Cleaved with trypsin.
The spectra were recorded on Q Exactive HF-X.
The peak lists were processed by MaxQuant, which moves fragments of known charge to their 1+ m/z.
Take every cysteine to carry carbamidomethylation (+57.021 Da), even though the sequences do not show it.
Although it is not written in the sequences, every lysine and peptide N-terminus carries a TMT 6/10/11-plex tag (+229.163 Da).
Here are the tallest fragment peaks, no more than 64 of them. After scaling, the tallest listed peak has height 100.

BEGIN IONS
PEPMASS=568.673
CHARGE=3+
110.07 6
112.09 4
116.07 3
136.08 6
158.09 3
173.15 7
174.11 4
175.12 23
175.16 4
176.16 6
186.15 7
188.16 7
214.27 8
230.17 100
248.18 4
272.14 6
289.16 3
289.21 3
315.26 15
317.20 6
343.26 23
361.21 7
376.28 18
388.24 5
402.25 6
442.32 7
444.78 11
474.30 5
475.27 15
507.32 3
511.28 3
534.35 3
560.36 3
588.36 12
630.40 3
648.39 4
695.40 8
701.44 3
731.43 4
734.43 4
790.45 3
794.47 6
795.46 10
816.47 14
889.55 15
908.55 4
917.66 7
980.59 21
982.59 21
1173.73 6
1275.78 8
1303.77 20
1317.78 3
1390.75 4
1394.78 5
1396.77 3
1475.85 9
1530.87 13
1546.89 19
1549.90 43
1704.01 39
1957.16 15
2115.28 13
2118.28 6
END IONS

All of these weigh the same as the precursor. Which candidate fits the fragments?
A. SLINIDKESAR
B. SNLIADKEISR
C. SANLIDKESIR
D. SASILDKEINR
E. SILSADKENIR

Best fit: D
For the b and y ions, the match counts are 2 for A, 2 for B, 3 for C, 11 for D and 8 for E.

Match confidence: very strong
Assigned peaks: 112.09 is immonium R-NH3 | 158.09 is y1-NH3+ | 175.12 is y1+ | 230.17 is whole tag | 272.14 is y2-NH3+ | 289.16 is y2+ | 289.21 is a1+ | 317.20 is b1+ | 388.24 is b2+ | 402.25 is y3+ | 444.78 is y5++ | 475.27 is b3+ | 560.36 is a4+ | 588.36 is b4+ | 701.44 is b5+ | 816.47 is b6+ | 1173.73 is b7+ | 1704.01 is p+